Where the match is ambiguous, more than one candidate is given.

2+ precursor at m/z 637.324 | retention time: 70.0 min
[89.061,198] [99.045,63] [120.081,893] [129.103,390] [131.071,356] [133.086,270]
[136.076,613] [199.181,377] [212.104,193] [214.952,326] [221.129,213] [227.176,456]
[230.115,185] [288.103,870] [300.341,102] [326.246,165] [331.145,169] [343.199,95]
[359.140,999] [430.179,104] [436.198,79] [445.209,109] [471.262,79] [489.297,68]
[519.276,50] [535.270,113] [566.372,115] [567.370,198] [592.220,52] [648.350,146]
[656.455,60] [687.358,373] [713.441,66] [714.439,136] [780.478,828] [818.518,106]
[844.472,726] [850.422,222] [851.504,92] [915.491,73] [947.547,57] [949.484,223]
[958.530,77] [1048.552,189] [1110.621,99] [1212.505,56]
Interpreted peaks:
436.198: y4
535.270: y5
648.350: y6
844.472: y8
288.103: b2
359.140: b3
430.179: b4
780.478: y8-CH4SO
331.145: a3
Suggested sequence: [Acetyl]-MNAAPVIVGGM[Oxidation]R - firm
Formula: C53H92N16O16S2; Explained intensity: 35%; Backbone bonds with an ion: 6 of 11; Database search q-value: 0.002; From protein: Protein transport protein Sec61 subunit beta (PF3D7_0821800, C0H4W6); Taxon: Plasmodium falciparum; Neutral mass: 1272.633 Da; Residues the ladder does not order: M1-N2, P5-V6, G9-R12

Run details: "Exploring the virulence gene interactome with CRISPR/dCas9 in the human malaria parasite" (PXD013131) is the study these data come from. The origin of the sample is Plasmodium falciparum 3D7. Experimental condition: strain: 3D7. Proteins were cut into peptides with trypsin. Precursors were fragmented using HCD; instrument: Q Exactive HF-X.